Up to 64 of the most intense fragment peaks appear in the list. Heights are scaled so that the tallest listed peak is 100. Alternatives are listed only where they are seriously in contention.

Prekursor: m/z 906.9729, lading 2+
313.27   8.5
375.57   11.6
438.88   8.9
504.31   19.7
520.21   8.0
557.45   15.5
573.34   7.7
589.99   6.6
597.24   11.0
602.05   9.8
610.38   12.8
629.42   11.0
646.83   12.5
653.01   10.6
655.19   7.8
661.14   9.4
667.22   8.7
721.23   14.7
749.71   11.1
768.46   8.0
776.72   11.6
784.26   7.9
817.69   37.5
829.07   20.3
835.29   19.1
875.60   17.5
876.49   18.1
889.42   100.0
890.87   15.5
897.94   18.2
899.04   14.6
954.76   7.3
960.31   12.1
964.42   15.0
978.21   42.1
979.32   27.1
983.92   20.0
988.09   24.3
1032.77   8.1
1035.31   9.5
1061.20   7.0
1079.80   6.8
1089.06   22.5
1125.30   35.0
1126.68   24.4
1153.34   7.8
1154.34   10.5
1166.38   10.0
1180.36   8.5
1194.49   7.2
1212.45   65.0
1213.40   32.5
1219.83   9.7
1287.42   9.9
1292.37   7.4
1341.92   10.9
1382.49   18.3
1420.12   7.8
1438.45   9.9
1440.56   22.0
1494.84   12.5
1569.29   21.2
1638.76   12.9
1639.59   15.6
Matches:
- LFIGGLSFETTE[Methyl]ESLR 45%
- LFIGGLSFE[Methyl]TTEESLR 35%
Observed mass: 1811.931 Da
Fragment ions for the first candidate: 1212.45 (y10) | 978.21 (y8) | 1125.30 (y9) | 1213.40 (y10 13C) | 979.32 (y8 13C) | 504.31 (y4) | 835.29 (b8) | 1382.49 (y12) | 897.94 (prec-H2O++) | 1639.59 (b15 13C) | 964.42 (b9) | 1638.76 (b15) | 960.31 (y8-H2O) | 776.72 (y14++) | 1166.38 (b11) | 1438.45 (b13) | 573.34 (a6) | 1194.49 (y10-H2O)

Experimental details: The sample under study is from Homo sapiens. Experimental condition: strain: MCF-7; material: cells; extract: immunoprecipitate, in-gel trypsin digest. Digestion enzyme: trypsin. Fragment masses are of low resolution, good to about 0.5 m/z.